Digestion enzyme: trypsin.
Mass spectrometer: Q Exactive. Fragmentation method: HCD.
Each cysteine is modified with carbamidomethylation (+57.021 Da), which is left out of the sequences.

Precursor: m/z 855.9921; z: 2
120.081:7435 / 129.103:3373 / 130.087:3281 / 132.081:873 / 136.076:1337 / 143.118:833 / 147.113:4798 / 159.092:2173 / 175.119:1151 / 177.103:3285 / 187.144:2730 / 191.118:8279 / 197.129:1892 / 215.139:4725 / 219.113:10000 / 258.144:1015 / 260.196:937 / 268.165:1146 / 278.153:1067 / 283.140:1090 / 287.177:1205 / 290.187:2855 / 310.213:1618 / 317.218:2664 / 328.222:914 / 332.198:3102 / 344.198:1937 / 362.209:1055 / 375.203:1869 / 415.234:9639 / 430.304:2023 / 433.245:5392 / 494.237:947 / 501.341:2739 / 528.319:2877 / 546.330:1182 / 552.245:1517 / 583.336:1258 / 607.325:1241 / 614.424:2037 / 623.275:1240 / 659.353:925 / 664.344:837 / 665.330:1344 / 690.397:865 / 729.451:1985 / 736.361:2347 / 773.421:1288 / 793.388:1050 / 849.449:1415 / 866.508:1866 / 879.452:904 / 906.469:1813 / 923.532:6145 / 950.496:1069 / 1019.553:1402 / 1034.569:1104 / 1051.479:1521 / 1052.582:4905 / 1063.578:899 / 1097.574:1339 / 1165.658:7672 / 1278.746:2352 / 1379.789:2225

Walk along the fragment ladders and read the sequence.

The precursor ion (m/z 855.9921, charge 2+) has a neutral mass of 1709.970 Da.

y ladder, starting at 19.018 for water plus a proton, read from the C-terminus:
y1 147.113: +128.095 = K
y2 260.196: +113.083 = L/I
y3 317.218: +57.022 = G
y4 430.304: +113.086 = L/I
y5 501.341: +71.037 = A
y6 614.424: +113.083 = L/I
y7 729.451: +115.027 = D
y8 866.508: +137.057 = H
y9 923.532: +57.024 = G
y10 1052.582: +129.050 = E
y11 1165.658: +113.076 = L/I
y12 1278.746: +113.088 = L/I
y13 1379.789: +101.043 = T
Taking the last y ion from MH+ leaves 331.19 = residues left unassigned

b series, N-terminal residue first, counted from a proton (1.007):
b2 219.113: +218.106 = tentatively A + F, order unknown
b3 332.198: +113.085 = L/I
b4 433.245: +101.047 = T
b5 546.330: +113.085 = L/I
b? 1097.574: +551.244 = residues left unassigned

Together the steps give <gap 218.106>LTLLEGHDLALGLK, with each open stretch written as its mass. Any L could be I.

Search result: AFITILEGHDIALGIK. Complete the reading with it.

218.106: AF, 218.106 by calculation
Peptide mass: 1709.972 Da (calculated).

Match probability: 99%
Peak annotations: 120.081 = imm(F); 129.103 = y1-H2O; 130.087 = y1-NH3; 147.113 = y1; 187.144 = internal-IT-CO; 191.118 = a2; 197.129 = internal-IT-H2O; 215.139 = internal-IT; 219.113 = b2; 260.196 = y2; 310.213 = internal-ITI-H2O; 317.218 = y3; 328.222 = internal-ITI; 332.198 = b3; 344.198 = internal-FIT-H2O; 362.209 = internal-FIT; 415.234 = b4-H2O; 430.304 = y4; 433.245 = b4; 501.341 = y5; 528.319 = b5-H2O; 546.330 = b5; 583.336 = y11^2; 614.424 = y6; 690.397 = y13^2; 729.451 = y7; 866.508 = y8; 923.532 = y9; 1034.569 = y10-H2O; 1052.582 = y10; 1097.574 = b10; 1165.658 = y11; 1278.746 = y12; 1379.789 = y13